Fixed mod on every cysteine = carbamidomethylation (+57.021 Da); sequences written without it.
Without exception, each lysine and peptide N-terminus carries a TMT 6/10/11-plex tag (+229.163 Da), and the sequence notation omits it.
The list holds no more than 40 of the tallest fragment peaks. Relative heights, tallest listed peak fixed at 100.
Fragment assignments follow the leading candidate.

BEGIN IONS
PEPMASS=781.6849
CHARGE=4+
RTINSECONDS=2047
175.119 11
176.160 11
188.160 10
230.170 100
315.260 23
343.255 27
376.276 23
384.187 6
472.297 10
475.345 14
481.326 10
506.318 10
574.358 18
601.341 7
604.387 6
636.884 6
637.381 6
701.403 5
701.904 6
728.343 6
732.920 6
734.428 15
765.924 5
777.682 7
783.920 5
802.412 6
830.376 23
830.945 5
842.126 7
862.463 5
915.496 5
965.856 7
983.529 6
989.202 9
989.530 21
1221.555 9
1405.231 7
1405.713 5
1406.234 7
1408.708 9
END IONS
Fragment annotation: {"376.276": "y1", "475.345": "y2", "604.387": "y3", "481.326": "y4^2", "574.358": "y6^2", "732.920": "y9^2", "343.255": "b1", "472.297": "b2", "601.341": "b3", "802.412": "b5", "915.496": "b6", "636.884": "b7^2", "701.403": "b8^2", "765.924": "b9^2", "315.260": "a1", "230.170": "cleaved tag", "637.381": "b7^2 13C", "701.904": "b8^2 13C"}
Putative IDs: {"IEENSLKEEESTEGEKEVK": "very strong, 99%"}
PTMs: only the fixed ones; Calculated mass: 3122.7006 Da; Precursor error: +3.2 ppm; Matched intensity: 59%; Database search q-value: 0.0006; Neutral mass: 3122.710 Da

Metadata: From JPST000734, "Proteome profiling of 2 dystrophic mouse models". The specimen is from Mus musculus. Conditions of this sample: strain: C57BL/6 background; material: tibialis anterior muscle; health: mixed: healthy and Duchenne muscular dystrophy models; time: 80 weeks of age; multiplexed genotypes: wild type, mdx, mdx52 (3 mice each); fraction: IEF fraction 38. Protein cleavage by trypsin. MS instrument: Q Exactive | fragmentation: HCD.